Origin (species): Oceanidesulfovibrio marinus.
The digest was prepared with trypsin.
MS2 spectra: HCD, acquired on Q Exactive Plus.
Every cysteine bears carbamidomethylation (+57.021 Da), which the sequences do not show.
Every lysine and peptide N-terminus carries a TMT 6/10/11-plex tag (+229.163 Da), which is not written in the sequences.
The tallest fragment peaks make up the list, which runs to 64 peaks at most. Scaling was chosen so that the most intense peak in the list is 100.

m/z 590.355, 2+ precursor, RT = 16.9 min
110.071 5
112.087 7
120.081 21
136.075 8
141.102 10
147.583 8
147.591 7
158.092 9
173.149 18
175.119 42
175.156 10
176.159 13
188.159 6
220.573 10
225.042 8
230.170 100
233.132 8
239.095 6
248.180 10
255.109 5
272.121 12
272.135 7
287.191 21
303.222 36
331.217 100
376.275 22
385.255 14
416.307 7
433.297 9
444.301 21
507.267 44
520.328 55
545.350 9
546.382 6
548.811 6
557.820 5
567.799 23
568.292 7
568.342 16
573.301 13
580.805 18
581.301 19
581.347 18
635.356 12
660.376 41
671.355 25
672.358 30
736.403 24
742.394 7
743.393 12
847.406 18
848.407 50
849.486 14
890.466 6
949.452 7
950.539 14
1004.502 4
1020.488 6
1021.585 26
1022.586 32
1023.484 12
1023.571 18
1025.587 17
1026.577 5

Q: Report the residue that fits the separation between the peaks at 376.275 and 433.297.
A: They sit 57.022 apart, and that matches glycine (G) (residue mass 57.021).

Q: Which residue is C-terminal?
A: K, that is, lysine.

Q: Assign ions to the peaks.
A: 376.275 (y1 +K); 433.297 (y2 +G); 520.328 (y3 +S); 635.356 (y4 +D); 736.403 (y5 +T); 849.486 (y6 +I); 331.217 (b1 +T); 444.301 (b2 +I); 545.350 (b3 +T); 660.376 (b4 +D); 303.222 (a1); 416.307 (a2); 581.347 (p-H2O 2+); 230.170 (intact tag)

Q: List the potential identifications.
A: TITDSGK
Confidence in the match: very strong, 99%
Likely co-fragmented peptide: TPAGDAFNR/2 at m/z 589.31, with 175.119 (y1); 507.267 (y4); 671.355 (b5); 742.394 (b6); 847.406 (y8)